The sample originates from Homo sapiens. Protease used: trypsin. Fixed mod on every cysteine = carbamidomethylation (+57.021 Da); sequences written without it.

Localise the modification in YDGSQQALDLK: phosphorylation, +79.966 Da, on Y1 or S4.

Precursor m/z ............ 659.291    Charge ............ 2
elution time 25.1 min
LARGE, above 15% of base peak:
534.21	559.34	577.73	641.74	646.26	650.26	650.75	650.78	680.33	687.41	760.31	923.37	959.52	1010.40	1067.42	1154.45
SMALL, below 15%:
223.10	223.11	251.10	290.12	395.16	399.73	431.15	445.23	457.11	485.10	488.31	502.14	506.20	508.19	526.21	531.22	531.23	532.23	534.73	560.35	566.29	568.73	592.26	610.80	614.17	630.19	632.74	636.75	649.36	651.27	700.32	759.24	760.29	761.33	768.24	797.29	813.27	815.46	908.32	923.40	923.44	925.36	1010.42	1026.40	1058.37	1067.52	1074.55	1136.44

The location is Y1: Y[Phospho]DGSQQALDLK. On the basis of y9 at 959.52 and y10 at 1074.55, the site that fits is Y1, not S4.

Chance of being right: 98%
Peaks accounted for: b4-H2O (485.10), y4 (488.31), y5 (559.34), prec-NH3++ (650.78), y6 (687.41), b6 (759.24), y7 (815.46), b8-H2O (925.36), y9 (959.52), b9 (1058.37), y10 (1074.55), b10-NH3 (1154.45)